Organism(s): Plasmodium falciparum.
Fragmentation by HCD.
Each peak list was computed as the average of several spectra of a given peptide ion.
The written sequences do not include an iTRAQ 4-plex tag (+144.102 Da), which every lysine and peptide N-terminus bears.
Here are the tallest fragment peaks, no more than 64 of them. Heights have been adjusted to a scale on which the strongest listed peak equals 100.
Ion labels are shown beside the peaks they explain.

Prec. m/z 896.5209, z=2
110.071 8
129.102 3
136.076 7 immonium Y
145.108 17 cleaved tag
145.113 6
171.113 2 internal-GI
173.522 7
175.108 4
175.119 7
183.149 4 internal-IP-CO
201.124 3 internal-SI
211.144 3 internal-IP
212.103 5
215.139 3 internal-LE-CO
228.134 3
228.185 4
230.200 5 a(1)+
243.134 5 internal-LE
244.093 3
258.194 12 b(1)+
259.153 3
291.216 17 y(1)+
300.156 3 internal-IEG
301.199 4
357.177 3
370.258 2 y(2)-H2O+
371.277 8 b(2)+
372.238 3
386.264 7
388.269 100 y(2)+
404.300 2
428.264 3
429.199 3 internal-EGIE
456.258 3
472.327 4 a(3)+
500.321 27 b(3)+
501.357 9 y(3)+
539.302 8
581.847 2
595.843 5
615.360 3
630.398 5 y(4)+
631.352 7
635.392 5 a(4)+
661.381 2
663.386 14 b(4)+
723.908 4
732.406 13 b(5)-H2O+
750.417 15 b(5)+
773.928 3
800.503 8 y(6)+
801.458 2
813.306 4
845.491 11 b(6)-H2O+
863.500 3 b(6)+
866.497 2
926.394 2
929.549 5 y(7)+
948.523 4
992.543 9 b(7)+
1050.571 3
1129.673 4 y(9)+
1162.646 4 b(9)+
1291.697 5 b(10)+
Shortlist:
#1 ILEYSIEGIEIPK [0.99]
Monoisotopic mass: 1791.0273 Da
Intensity explained: 72%
Cleavages seen: 11 of 12
Residues whose order the peaks leave open: G8-I9